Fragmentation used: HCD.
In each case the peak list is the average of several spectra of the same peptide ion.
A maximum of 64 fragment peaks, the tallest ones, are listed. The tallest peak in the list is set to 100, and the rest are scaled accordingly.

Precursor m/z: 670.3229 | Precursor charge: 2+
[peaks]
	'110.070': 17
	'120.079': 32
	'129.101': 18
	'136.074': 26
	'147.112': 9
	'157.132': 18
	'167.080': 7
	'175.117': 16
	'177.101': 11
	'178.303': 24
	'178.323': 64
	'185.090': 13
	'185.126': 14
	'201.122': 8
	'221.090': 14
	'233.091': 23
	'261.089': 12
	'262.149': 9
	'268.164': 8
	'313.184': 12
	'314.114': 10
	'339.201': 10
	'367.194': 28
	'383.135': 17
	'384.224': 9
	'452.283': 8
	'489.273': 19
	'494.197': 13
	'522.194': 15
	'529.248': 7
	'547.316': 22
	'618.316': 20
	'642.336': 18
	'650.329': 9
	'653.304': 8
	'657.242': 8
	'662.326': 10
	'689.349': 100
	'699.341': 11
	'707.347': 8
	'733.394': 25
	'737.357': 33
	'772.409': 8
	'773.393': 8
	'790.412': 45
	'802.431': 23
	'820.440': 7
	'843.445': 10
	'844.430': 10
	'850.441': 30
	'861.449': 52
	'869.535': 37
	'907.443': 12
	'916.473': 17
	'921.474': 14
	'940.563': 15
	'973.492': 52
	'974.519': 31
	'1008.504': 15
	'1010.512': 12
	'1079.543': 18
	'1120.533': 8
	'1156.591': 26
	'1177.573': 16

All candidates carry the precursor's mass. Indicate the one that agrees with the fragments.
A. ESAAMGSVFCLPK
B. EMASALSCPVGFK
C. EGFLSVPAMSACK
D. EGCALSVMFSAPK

Option: B; peptide: EMASALSCPVGFK. Matched ions (b and y): 2 for A, 9 for B, 2 for C and 1 for D.

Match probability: 99%
Fragment ions: 147.112 y1+ | 547.316 y5+ | 650.329 y6+ | 737.357 y7+ | 850.441 y8+ | 921.474 y9+ | 1008.504 y10+ | 1079.543 y11+ | 261.089 b2+ | 129.101 y1-H2O+ | 314.114 b3-H2O+ | 233.091 a2+ | 120.079 immonium F